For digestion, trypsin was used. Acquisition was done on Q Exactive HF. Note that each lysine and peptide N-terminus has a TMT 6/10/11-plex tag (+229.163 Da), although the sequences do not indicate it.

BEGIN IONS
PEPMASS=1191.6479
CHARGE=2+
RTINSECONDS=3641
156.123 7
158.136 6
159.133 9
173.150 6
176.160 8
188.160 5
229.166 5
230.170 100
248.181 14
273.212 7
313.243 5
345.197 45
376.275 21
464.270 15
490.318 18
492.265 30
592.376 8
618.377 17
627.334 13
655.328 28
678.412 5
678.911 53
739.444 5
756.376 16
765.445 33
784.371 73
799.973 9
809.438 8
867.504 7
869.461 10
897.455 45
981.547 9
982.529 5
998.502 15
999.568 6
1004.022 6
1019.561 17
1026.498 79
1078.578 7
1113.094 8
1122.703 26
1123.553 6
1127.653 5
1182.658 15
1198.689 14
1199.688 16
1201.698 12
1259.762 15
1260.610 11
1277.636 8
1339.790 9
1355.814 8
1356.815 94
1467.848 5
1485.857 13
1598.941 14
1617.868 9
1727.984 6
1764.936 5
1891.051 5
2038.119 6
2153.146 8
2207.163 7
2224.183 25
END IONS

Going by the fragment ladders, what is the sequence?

Precursor record: m/z 1191.6479 | charge 2+ | neutral mass 2381.281 Da.

y ions in order from the C-terminus, measured from water plus a proton (19.018):
y1 376.275: +357.257 = K(+229.16)
y2 490.318: +114.043 = N
y3 618.377: +128.059 = Q
y4 765.445: +147.068 = F
y5 1122.703: +357.258 = K(+229.16)
y6 1259.762: +137.059 = H
y7 1356.815: +97.053 = P
y8 1485.857: +129.042 = E
y9 1598.941: +113.084 = L/I
y10 1727.984: +129.043 = E
y11 1891.051: +163.067 = Y
y12 2038.119: +147.068 = F
The gap from the last y ion to the whole peptide (MH+) is 344.17, which corresponds to D with the terminal +229.16

The b series goes from the N-terminus, and its starting value is a proton (1.007):
b1 345.197: +344.190 = D with the terminal +229.16
b2 492.265: +147.068 = F
b3 655.328: +163.063 = Y
b4 784.371: +129.043 = E
b5 897.455: +113.084 = L/I
b6 1026.498: +129.043 = E
b7 1123.553: +97.055 = P
b8 1260.610: +137.057 = H
b9 1617.868: +357.258 = K(+229.16)
b10 1764.936: +147.068 = F
Delta mass, final b ion to full peptide (MH+ minus water): 599.34 = a gap that this step does not resolve

DFYELEPHKFQNK is the matched peptide, and its calculated mass is 2381.299 Da. The steps do not tell L from I, so the letters chosen there are not shown by the ladders.

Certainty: 99%
Explained peaks: y1 +K at 376.275 | y2 +N at 490.318 | y3 +Q at 618.377 | y4 +F at 765.445 | y5 +K at 1122.703 | y6 +H at 1259.762 | y7 +P at 1356.815 | y7(2+) at 678.911 | y8 +E at 1485.857 | y9 +L at 1598.941 | y9(2+) at 799.973 | y10 +E at 1727.984 | y11 +Y at 1891.051 | y12 +F at 2038.119 | y12(2+) at 1019.561 | b1 +D at 345.197 | b2 +F at 492.265 | b3 +Y at 655.328 | b4 +E at 784.371 | b5 +L at 897.455 | b6 +E at 1026.498 | b7 +P at 1123.553 | b8 +H at 1260.610 | b9 +K at 1617.868 | b9(2+) at 809.438 | b10 +F at 1764.936 | b12(2+) +QN at 1004.022 | y7-NH3 at 1339.790 | y8-H2O at 1467.848 | a2 at 464.270 | a3 at 627.334 | a4 at 756.376 | a5 at 869.461 | a6 at 998.502 | precursor-H2O(2+) at 1182.658 | PHK internal at 592.376 | PHKF internal at 739.444 | PHKFQ internal at 867.504 | PHKFQN internal at 981.547 | intact tag at 230.170